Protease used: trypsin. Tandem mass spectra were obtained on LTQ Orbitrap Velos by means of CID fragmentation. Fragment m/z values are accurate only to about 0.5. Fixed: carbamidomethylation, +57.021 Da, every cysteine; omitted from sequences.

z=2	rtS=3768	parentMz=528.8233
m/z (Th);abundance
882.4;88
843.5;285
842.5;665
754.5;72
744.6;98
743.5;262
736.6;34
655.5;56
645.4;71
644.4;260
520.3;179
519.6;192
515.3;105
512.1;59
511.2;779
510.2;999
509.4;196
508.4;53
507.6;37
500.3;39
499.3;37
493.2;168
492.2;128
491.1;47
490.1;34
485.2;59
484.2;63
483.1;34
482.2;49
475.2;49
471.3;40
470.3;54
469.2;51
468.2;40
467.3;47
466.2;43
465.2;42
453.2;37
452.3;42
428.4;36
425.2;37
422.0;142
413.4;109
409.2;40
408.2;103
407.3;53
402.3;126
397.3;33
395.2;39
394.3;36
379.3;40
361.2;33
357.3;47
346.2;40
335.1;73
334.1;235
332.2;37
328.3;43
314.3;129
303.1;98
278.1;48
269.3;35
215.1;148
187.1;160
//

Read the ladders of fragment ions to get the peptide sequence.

Given a precursor m/z of 528.8233 and a charge of 2+, the neutral mass equals 1055.632 Da.

y ladder, starting at 19.018 for water plus a proton, read from the C-terminus:
y2 303.1: +284.1 = a gap, perhaps F + H, or H + M(+15.99), or K/Q + R
y3 402.3: +99.2 = V
y4 515.3: +113.0 = L/I
y5 644.4: +129.1 = E
y6 743.5: +99.1 = V
y7 842.5: +99.0 = V
How far from the last y ion to MH+? 214.1 = a gap, perhaps D + V, or L/I + T

From a start of one proton (1.007), the b ions read from the N-terminal end:
b2 215.1: +214.1 = a gap, perhaps D + V, or L/I + T
b3 314.3: +99.2 = V
b4 413.4: +99.1 = V
b6 655.5: +242.1 = a gap, perhaps E + L/I, or K/Q + N
b7 754.5: +99.0 = V
b8 882.4: +127.9 = K/Q
The gap from the last b ion to the whole peptide (MH+, less water) is 156.2, which corresponds to R

From these steps alone: {214.1}VVELV(K/Q)R. Read L as L or I.

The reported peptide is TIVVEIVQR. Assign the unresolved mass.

- TI: calculated 214.132, observed 214.1
The whole peptide comes to 1055.634 Da, against 1055.632 measured.

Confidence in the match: 99%
Peak assignments:
y2 303.1
y3 402.3
y4 515.3
y5 644.4
y6 743.5
y7 842.5
y7++ 422.0
b2 215.1
b3 314.3
b4 413.4
b6 655.5
b7 754.5
b8 882.4
b4-H2O 395.2
b7-H2O 736.6
a2 187.1
precursor-H2O++ 519.6
y5 isotope 645.4
y6 isotope 744.6
y7 isotope 843.5